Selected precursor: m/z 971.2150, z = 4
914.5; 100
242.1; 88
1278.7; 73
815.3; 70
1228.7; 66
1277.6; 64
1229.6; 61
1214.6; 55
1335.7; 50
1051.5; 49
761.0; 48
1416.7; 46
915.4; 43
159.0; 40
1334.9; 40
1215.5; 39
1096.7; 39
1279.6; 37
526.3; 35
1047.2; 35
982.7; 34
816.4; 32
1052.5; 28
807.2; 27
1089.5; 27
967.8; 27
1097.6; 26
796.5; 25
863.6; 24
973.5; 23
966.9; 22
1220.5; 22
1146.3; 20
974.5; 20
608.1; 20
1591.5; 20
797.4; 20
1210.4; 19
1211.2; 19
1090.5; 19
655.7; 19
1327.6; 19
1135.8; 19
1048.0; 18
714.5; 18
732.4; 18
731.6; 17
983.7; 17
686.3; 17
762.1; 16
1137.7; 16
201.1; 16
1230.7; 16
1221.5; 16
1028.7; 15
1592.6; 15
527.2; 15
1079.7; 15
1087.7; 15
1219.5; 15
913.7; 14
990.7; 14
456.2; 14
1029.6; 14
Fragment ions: y2+ = 242.1 | y4+ = 456.2 | y6+ = 686.3 | y7+ = 815.3 | y8+ = 914.5 | y9+ = 1051.5 | y9++ = 526.3 | y10+ = 1214.6 | y10++ = 608.1 | y11+ = 1327.6 | y17++ = 982.7 | y17+++ = 655.7 | y18++ = 1047.2 | y19++ = 1096.7 | y19+++ = 731.6 | y20++ = 1146.3 | y22++ = 1210.4 | b9+ = 1089.5 | b10+ = 1220.5 | b11+ = 1277.6 | b12++ = 732.4 | b13++ = 761.0 | b14++ = 796.5 | b18++ = 1028.7 | b20++ = 1135.8 | b22++ = 1228.7 | b24++ = 1334.9 | b25++ = 1416.7 | y17-H2O++ = 973.5 | y19-H2O++ = 1087.7 | a2+ = 201.1 | y22+++ or y14++ = 807.2 | p-H2O++++ = 966.9 | W immonium = 159.0 | y7+ 13C = 816.4 | y8+ 13C = 915.4 | y9+ 13C = 1052.5 | b9+ 13C = 1090.5 | y10+ 13C = 1215.5 | b10+ 13C = 1221.5
Matches:
* DLTYR(+10)PMSDMGWGAVVEHTLADVLYHVETEVDGR(+10) - 0.99
Elemental formula: C157[13C]12H257N37[15N]8O55S2
Calculated monoisotopic mass: 3880.8303 Da
Precursor error: +0.1 ppm
Share of listed intensity explained: 70%
Backbone bonds with an ion: 20 of 33
Source protein: Set1/Ash2 histone methyltransferase complex subunit ASH2 (ASH2L, Q9UBL3)
Protein positions: 588-621
Organism: Homo sapiens
Neutral mass: 3880.831 Da

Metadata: Biological source: Homo sapiens. Instrument of acquisition: Orbitrap Fusion. Low-resolution MS/MS; allow 0.5 m/z on fragment masses.